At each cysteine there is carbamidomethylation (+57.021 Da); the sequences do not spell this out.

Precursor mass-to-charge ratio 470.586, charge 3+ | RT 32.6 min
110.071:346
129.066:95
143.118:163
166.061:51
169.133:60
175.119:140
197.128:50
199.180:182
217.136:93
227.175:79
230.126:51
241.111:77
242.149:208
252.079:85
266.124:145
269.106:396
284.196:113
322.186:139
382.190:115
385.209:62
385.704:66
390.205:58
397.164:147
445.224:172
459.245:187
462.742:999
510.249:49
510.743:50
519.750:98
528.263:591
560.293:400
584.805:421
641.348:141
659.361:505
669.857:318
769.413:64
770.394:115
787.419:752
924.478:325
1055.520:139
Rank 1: AGLIMHQVTHFR
Estimated probability: 0.99
Molecular formula: C63H100N20O15S; Monoisotopic mass: 1408.7398 Da; Observed mass: 1408.736 Da
Peak assignments: 110.071 is immonium H, 129.066 is b2, 175.119 is y1, 199.180 is LI-CO internal, 227.175 is LI internal, 230.126 is y3++, 241.111 is MH-CO internal, 242.149 is b3, 266.124 is HQ internal, 269.106 is MH internal, 284.196 is GLI internal, 322.186 is y2, 382.190 is IMH internal, 385.209 is y6-H2O++, 385.704 is y6-NH3++, 390.205 is y9+++, 397.164 is MHQ internal, 459.245 is y3, 462.742 is y7++, 510.249 is IMHQ internal, 519.750 is y8-NH3++, 528.263 is y8++, 560.293 is y4, 584.805 is y9++, 641.348 is y10++, 659.361 is y5, 669.857 is y11++, 769.413 is y6-H2O, 770.394 is y6-NH3, 787.419 is y6, 924.478 is y7, 1055.520 is y8

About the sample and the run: Recorded for this sample: run type: standard. Fragmentation | HCD. Sample: chemically synthesised peptides.